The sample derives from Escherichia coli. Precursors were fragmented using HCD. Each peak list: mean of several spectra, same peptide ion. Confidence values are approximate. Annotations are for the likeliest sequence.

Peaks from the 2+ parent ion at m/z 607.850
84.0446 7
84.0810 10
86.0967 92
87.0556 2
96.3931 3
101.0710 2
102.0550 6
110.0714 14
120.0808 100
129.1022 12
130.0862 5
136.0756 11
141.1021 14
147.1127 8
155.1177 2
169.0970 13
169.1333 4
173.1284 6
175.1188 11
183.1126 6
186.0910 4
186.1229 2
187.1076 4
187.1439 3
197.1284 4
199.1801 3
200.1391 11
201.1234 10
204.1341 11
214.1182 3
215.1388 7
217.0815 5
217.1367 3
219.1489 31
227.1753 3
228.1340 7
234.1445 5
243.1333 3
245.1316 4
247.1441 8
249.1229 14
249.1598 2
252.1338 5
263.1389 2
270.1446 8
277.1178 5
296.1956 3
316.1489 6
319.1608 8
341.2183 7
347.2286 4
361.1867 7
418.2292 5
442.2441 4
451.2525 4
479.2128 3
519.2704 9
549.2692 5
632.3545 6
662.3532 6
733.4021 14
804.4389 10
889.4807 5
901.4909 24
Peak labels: y_1 +R 175.1188 | y_4 +AC(+57.02)I 519.2704 | y_5 +I 632.3545 | y_6 +T 733.4021 | y_7 +A 804.4389 | y_8 +P 901.4909 | y_8^2+ 451.2525 | b_2 +LS 201.1234 | y_8-18^2+ 442.2441 | b_2-18 183.1126 | b_3-18 296.1956 | a_2 173.1284 | int(PAT-18) 252.1338 | int(PAT) 270.1446 | imm. L/I 86.0967
Proposed sequence: LSIPATIAC(+57.02)IR
Est. probability: 0.99
PTMs: carbamidomethylation on C9
Molecular formula: C53H95N15O15S
Monoisotopic mass: 1213.6853 Da
Stretches of unproven order: L1-S2, A8-I10